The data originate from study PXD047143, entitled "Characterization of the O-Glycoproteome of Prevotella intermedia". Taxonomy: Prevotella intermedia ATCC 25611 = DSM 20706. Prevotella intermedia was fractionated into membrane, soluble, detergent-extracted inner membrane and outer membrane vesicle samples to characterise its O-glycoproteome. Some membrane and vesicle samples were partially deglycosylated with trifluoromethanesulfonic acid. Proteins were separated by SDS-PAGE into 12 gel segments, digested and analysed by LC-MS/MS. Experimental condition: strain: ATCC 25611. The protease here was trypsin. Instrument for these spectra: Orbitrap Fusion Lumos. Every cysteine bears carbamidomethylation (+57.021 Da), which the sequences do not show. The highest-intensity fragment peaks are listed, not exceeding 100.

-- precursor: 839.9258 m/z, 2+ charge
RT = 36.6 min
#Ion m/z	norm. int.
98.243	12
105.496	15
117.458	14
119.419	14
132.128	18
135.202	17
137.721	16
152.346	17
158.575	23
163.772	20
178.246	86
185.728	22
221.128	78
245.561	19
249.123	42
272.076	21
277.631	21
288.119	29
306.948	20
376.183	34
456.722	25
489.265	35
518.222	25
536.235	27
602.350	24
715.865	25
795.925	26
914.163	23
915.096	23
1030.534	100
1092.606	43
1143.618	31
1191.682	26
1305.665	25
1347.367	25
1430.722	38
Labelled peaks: 221.128: a2, 249.123: b2, 288.119: internal-SEA, 376.183: y3, 489.265: y4, 518.222: b5-H2O, 536.235: b5, 602.350: y5, 715.865: y13^2, 1030.534: y9, 1143.618: y10, 1430.722: y13
Likeliest peptide: TFSEAIGAHYIINDK (confidence 90%)
Mods: none | Formula: C76H115N19O24 | Monoisotopic mass: 1677.8362 Da | Precursor mass error: +0.5 ppm | Backbone bonds with an ion: 6 of 14 | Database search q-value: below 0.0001 | Precursor neutral mass: 1677.837 Da